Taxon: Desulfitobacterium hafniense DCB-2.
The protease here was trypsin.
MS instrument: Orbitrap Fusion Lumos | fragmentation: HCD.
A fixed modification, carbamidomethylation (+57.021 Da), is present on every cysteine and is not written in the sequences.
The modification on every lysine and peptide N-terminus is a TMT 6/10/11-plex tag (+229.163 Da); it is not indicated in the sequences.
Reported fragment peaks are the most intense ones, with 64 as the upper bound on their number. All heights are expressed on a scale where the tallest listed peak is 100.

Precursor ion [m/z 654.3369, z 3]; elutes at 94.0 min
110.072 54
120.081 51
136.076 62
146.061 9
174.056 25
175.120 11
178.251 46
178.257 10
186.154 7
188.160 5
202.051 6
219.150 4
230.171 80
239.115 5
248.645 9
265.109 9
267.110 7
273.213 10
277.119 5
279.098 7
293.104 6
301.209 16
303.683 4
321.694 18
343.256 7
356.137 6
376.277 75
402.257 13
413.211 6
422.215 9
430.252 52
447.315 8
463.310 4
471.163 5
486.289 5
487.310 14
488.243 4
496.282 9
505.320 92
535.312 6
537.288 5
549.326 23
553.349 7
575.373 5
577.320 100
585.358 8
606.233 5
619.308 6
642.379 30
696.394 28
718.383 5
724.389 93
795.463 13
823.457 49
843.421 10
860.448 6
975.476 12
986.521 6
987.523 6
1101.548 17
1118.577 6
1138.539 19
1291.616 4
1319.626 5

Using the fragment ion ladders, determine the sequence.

At charge 3+, a precursor m/z of 654.3369 gives a neutral mass of 1959.989 Da.

Stepping through the y ions from the C-terminus, beginning from water plus a proton (19.018):
y1 376.277: +357.259 = K(+229.16)
y2 505.320: +129.043 = E
y3 642.379: +137.059 = H
y 860.448: +218.069 = a mass that would fit A + M(+15.99), or M + S
y 975.476: +115.028 = D
y 1138.539: +163.063 = Y
Going from the last y ion to the whole peptide (MH+): 822.46 = residues left unassigned

Beginning at a proton (1.007), read the b ions from the N-terminus:
b1 301.209: +300.202 = A with the terminal +229.16
b2 430.252: +129.043 = E
b3 577.320: +147.068 = F
b4 724.389: +147.069 = F
b5 823.457: +99.068 = V
b6 986.521: +163.064 = Y
b7 1101.548: +115.027 = D
b 1319.626: +218.078 = a mass that would fit A + M(+15.99), or M + S
Subtract the last b ion from the whole peptide (MH+, less water): 623.36 = residues left unassigned

These steps get as far as AEFFVYD[gap 218.078]HEK, leaving the gaps open.

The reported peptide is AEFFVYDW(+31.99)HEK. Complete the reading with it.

W(+31.99) accounts for the 218.078 gap (calc. 218.069).
Peptide mass: 1959.977 Da (calculated).

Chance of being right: 0.90
Fragment assignments: y1 at 376.277 | y2 at 505.320 | y3 at 642.379 | y3++ at 321.694 | y4 at 860.448 | y5 at 975.476 | y5++ at 488.243 | y6 at 1138.539 | y7++ at 619.308 | b1 at 301.209 | b2 at 430.252 | b3 at 577.320 | b4 at 724.389 | b5 at 823.457 | b6 at 986.521 | b7 at 1101.548 | b8 at 1319.626 | y2-H2O at 487.310 | y4-NH3 at 843.421 | y4-NH3++ at 422.215 | a1 at 273.213 | a2 at 402.257 | a3 at 549.326 | a4 at 696.394 | a5 at 795.463 | a8 at 1291.616 | HE-CO internal at 239.115 | HE internal at 267.110 | EF internal at 277.119 | YD internal at 279.098 | W(+31.99)H internal at 356.137 | DW(+31.99)H internal at 471.163 | imm. H at 110.072 | imm. F at 120.081 | imm. Y at 136.076 | intact tag at 230.171 | b6 isotope at 987.523